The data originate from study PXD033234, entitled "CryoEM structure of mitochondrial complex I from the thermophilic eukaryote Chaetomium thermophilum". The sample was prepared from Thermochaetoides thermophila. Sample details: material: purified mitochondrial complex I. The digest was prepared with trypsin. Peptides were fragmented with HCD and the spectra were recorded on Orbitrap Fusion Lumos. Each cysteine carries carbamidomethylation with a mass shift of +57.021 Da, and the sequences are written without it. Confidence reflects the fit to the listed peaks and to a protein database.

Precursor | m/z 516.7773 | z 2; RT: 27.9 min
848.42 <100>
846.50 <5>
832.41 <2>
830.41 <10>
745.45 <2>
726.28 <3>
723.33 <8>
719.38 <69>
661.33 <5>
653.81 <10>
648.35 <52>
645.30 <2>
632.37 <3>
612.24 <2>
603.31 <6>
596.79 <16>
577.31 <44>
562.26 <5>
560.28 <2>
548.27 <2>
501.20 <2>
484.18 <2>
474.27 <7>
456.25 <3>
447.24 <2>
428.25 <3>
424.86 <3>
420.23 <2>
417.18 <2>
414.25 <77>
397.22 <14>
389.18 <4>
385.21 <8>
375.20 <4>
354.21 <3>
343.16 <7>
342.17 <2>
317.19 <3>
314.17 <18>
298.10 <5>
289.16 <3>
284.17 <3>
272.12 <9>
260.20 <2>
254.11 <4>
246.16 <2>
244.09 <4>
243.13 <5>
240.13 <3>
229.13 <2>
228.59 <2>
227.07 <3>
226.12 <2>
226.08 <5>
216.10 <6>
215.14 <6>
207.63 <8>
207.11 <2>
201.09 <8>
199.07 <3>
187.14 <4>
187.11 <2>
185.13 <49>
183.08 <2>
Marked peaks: y2 (246.16), y3 (317.19), y4 (414.25), y5 (577.31), y5^2+ (289.16), y6 (648.35), y7 (719.38), y8 (848.42), b2 (185.13), b3 (314.17), b4 (385.21), b5 (456.25), y2-NH3 (229.13), y4-NH3 (397.22), y5-NH3 (560.28), y8-H2O (830.41), a5 (428.25), EA-H2O internal (183.08), EA internal (201.09), IE-CO internal (215.14), PAA internal (240.13), IE internal (243.13), EAA-H2O internal (254.11), EAA internal (272.12)
First choice: AIEAAYPAAR [almost certain, 99%]
Mods: none
Molecular formula: C46H73N13O14
Theoretical neutral mass: 1031.5400 Da
Error: +0.1 ppm
Matched intensity: 75%
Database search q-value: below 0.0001
Source protein: Putative recessive suppressor of secretory protein (CTHT_0073800, G0SHY3)